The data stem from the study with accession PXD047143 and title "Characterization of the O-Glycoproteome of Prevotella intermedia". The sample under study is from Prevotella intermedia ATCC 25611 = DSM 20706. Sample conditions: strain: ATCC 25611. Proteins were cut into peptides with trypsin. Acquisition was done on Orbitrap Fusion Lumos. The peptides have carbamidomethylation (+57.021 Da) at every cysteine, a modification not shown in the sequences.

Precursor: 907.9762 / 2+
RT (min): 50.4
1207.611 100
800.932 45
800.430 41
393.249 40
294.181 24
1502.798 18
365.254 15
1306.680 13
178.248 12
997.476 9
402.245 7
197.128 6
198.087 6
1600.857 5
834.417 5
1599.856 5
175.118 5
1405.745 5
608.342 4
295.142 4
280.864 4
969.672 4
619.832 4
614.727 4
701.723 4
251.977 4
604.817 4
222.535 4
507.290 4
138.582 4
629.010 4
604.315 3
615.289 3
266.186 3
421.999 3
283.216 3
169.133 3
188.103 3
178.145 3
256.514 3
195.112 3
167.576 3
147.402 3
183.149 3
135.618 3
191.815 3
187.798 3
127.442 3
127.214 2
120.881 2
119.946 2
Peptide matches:
* NTPPVVPIYTAMENLR [0.99]
PTMs: none | Elemental formula: C81H131N21O24S | Calculated mass: 1813.9397 Da | Precursor mass error: -1.0 ppm | Explained intensity: 77% | Bond coverage: 9 of 15 | Protein match: Phosphoserine aminotransferase (serC, A0A2D3L5L3) | Position in protein: 231-246
Labelled peaks:
1207.611 100 = y10
800.932 45 = y14^2+ iso1
800.430 41 = y14^2+
393.249 40 = internal PPVV
294.181 24 = internal PPV
1502.798 18 = y13
365.254 15 = ?
1306.680 13 = y11
178.248 12 = ?
997.476 9 = y8
402.245 7 = y3
197.128 6 = internal PV
198.087 6 = b2-18
1600.857 5 = y14 iso1
834.417 5 = y7
1599.856 5 = y14
175.118 5 = y1
1405.745 5 = y12
608.342 4 = b6
295.142 4 = b3-18
280.864 4 = ?
969.672 4 = ?
619.832 4 = ?
614.727 4 = ?
701.723 4 = ?
251.977 4 = ?
604.817 4 = y10^2+ iso1
222.535 4 = ?
507.290 4 = ?
138.582 4 = ?
629.010 4 = ?
604.315 3 = y10^2+
615.289 3 = ?
266.186 3 = ?
421.999 3 = ?
283.216 3 = ?
169.133 3 = internal PV-28
188.103 3 = a2
178.145 3 = ?
256.514 3 = ?
195.112 3 = internal PP
167.576 3 = ?
147.402 3 = ?
183.149 3 = ?
135.618 3 = ?
191.815 3 = ?
187.798 3 = ?
127.442 3 = ?
127.214 2 = ?
120.881 2 = ?
119.946 2 = ?